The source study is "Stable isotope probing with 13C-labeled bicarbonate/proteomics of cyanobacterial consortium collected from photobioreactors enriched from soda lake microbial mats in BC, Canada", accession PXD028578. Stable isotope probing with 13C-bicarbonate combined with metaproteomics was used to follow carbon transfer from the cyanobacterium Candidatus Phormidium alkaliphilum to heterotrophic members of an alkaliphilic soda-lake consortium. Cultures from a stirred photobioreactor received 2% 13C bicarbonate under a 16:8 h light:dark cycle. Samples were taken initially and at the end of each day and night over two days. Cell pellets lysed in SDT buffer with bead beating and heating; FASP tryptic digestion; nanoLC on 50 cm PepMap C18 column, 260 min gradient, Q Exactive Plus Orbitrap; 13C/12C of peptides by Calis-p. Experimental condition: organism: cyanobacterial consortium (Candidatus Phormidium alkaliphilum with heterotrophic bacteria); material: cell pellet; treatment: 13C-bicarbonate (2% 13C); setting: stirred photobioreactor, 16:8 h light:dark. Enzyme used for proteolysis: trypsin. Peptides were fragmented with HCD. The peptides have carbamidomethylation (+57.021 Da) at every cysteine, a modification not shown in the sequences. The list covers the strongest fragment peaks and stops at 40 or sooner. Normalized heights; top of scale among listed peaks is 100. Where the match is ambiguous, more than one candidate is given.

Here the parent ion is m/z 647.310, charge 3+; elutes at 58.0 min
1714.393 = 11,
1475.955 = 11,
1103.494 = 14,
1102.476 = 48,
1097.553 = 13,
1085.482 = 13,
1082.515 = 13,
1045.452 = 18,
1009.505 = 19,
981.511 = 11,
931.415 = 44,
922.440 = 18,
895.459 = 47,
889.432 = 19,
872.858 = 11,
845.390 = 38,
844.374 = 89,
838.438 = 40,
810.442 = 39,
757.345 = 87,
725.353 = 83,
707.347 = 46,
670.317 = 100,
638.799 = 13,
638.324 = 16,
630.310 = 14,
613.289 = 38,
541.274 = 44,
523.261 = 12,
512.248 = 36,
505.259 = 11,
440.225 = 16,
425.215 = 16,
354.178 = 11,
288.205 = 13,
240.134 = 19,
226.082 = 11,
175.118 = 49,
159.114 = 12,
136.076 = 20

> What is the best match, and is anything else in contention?
RPGETPSLGGGSSSGTSSYR [secure]

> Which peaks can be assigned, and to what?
{"imm(Y)": 136.076, "y1": 175.118, "b7-H2O++": 354.178, "y3": 425.215, "b4": 440.225, "b11++": 505.259, "y4": 512.248, "b5-H2O": 523.261, "b5": 541.274, "y5": 613.289, "b6": 638.324, "y6": 670.317, "b7-H2O": 707.347, "b7": 725.353, "y7": 757.345, "a8": 810.442, "b8": 838.438, "y8": 844.374, "b9": 895.459, "y9": 931.415, "a11": 981.511, "b11": 1009.505, "y11": 1045.452, "y12": 1102.476}

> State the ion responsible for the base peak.
Peak at m/z 670.317, assigned y6: the last 6 residues (GTSSYR), charge 1+.

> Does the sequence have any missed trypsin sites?
None were missed.

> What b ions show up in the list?
b4, b5, b6, b7, b8, b9 and b11.